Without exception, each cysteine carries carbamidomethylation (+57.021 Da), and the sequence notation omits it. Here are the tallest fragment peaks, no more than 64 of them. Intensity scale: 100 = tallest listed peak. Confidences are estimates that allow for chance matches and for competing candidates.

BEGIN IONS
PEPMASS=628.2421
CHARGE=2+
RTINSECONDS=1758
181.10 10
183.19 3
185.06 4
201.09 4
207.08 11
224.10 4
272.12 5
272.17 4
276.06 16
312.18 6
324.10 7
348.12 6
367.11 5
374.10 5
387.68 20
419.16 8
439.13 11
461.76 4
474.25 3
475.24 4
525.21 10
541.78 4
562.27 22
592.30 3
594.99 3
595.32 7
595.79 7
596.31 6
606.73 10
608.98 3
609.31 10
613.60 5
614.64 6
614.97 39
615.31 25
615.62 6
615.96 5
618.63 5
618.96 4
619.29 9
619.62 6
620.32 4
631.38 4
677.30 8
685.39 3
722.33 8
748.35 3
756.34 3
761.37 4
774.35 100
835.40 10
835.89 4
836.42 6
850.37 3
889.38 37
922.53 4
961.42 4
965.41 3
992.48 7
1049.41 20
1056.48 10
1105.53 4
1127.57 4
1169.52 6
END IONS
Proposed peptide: (carb)-YCDPDSYHR
Reliability: 0.99
Calculated mass: 1254.4724 Da; Explained intensity: 44%; Protein: Splicing factor U2AF 65 kDa subunit (U2AF2, P26368); Location: 463-471; Measured neutral mass: 1254.470 Da
Fragment matches:
m/z 312.18: y2 +HR
m/z 475.24: y3 +Y
m/z 562.27: y4 +S
m/z 677.30: y5 +D
m/z 774.35: y6 +P
m/z 387.68: y6^2
m/z 889.38: y7 +D
m/z 1049.41: y8 +C
m/z 525.21: y8^2
m/z 207.08: b1 +(carb)-Y
m/z 367.11: b2 +C
m/z 756.34: y6-H2O
m/z 276.06: int CD

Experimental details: organism=Homo sapiens. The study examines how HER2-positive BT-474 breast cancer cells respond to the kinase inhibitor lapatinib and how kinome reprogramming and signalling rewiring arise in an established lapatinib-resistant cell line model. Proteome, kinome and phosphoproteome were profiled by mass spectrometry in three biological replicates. Experimental condition: strain: BT-474; material: cultured breast cancer cells; extract: full proteome, hydrophilic strong anion exchange fractionation; fraction: 23. The enzyme used for digestion was trypsin. MS/MS fragmentation: HCD.